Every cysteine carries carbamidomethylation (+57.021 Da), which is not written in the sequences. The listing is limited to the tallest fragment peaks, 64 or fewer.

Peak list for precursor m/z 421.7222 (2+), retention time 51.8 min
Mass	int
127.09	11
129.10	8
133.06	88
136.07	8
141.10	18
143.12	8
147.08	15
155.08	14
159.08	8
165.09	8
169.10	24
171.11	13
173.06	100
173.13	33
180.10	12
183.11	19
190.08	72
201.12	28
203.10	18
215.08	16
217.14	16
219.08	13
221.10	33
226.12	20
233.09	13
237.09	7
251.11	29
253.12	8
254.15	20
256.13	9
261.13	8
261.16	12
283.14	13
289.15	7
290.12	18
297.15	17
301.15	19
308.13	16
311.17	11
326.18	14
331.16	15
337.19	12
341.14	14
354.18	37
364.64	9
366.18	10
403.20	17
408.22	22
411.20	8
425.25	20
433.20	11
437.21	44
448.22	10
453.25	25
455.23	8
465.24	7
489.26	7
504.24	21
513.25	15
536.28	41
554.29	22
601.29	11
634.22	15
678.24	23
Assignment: GPAGAVTVGN
Chance of being right: 0.99
PTMs: none; Chemical formula: C35H59N11O13; Calculated mass: 841.4294 Da; Explained intensity: 40%; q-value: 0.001; Precursor neutral mass: 841.430 Da
Fragment matches: a2 = 127.09, y1 = 133.06, b2 = 155.08, y2-NH3 = 173.06, y2 = 190.08, b3 = 226.12, b4 = 283.14, y3 = 289.15, PAGA internal = 297.15, a5 = 326.18, b5 = 354.18, a6 = 425.25, b6 = 453.25, b7-H2O = 536.28, b7 = 554.29

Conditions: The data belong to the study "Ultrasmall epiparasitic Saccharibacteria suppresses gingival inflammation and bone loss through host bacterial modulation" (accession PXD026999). The sample under study is from Schaalia odontolytica. Digestion was done with trypsin. MS instrument: Orbitrap Fusion.